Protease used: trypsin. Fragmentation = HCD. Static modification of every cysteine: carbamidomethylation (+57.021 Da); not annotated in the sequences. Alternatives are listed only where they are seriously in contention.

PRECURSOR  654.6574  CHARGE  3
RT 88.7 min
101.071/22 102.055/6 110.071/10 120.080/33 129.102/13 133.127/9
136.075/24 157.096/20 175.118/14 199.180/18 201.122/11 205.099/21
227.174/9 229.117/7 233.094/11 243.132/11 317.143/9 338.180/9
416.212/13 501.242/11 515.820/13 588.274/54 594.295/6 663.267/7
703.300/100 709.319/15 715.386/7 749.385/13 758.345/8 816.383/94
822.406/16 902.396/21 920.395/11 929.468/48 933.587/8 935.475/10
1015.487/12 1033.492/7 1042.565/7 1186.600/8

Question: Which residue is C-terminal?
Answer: It is arginine (R).

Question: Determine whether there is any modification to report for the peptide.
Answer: Negative.

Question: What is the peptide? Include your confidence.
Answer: TSQVCSLGSLLLDSYYR
Estimated confidence: high

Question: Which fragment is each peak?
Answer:
101.071	immonium Q
136.075	immonium Y
175.118	y1+
199.180	int. LL-CO
201.122	int. SL
227.174	int. LL
229.117	int. LD
317.143	b3+
338.180	y2+
416.212	b4+
501.242	y3+
588.274	y4+
663.267	b6+
703.300	y5+
758.345	b7-H2O+
816.383	y6+
902.396	b9-H2O+
929.468	y7+
1015.487	b10-H2O+
1033.492	b10+
1186.600	y10+

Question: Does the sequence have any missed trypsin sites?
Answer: The peptide contains none.

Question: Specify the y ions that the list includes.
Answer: y1, y2, y3, y4, y5, y6, y7 and y10.